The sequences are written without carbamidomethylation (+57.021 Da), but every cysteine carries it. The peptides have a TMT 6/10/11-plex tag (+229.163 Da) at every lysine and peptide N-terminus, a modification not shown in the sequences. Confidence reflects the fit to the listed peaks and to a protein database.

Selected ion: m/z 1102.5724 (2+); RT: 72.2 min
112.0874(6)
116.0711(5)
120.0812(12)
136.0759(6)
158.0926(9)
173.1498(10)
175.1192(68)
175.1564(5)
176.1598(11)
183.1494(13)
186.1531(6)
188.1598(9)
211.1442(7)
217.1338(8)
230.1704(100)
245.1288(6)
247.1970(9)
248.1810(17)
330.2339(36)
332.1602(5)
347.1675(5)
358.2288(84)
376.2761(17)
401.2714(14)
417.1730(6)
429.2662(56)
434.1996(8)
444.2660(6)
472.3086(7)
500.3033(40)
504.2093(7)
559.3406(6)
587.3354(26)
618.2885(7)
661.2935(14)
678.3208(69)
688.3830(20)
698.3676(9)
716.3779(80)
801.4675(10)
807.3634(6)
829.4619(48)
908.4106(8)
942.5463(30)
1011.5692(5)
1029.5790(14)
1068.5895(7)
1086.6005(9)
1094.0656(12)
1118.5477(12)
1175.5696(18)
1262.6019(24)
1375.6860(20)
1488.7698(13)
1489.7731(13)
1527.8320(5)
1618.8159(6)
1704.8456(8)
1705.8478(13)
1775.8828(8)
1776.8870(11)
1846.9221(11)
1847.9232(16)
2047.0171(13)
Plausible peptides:
  QAASEILSGPITEPFSGDR | 99%
Modifications: only the fixed ones | Elemental formula: C93[13C]4H155N24[15N]O33 | Monoisotopic mass: 2203.1324 Da | Precursor mass error: -1.0 ppm | Matched intensity: 89% | Precursor neutral mass: 2203.130 Da | Order not fixed by the main ion series: P10-I11, P14-F15, G17-D18
Annotated peaks: 112.0874 -> immonium R-NH3; 120.0812 -> immonium F; 158.0926 -> y1-NH3; 175.1192 -> y1; 183.1494 -> internal PI-CO; 211.1442 -> internal PI; 217.1338 -> internal PF-CO; 230.1704 -> intact tag; 245.1288 -> internal PF; 330.2339 -> a1; 332.1602 -> internal PFS; 347.1675 -> y3; 358.2288 -> b1; 401.2714 -> a2; 417.1730 -> y4-NH3; 429.2662 -> b2; 434.1996 -> y4; 472.3086 -> a3; 500.3033 -> b3; 504.2093 -> internal PFSGD; 559.3406 -> a4; 587.3354 -> b4; 661.2935 -> y6-NH3; 678.3208 -> y6; 688.3830 -> a5; 698.3676 -> b5-H2O; 716.3779 -> b5; 801.4675 -> a6; 807.3634 -> y7; 829.4619 -> b6; 908.4106 -> y8; 942.5463 -> b7; 1011.5692 -> b8-H2O; 1029.5790 -> b8; 1068.5895 -> b9-H2O; 1086.6005 -> b9; 1094.0656 -> precursor-NH3^2+; 1118.5477 -> y10; 1175.5696 -> y11; 1262.6019 -> y12; 1375.6860 -> y13; 1488.7698 -> y14; 1489.7731 -> y14 isotope; 1704.8456 -> y16; 1705.8478 -> y16 isotope; 1775.8828 -> y17; 1776.8870 -> y17 isotope; 1846.9221 -> y18; 1847.9232 -> y18 isotope

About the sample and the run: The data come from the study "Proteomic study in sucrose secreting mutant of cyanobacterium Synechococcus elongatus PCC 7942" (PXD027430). Sampled organism(s): Synechococcus elongatus PCC 7942 = FACHB-805. Recorded for this sample: strain: PCC 7942. Proteins were subjected to digestion with trypsin. Instrument = Q Exactive HF.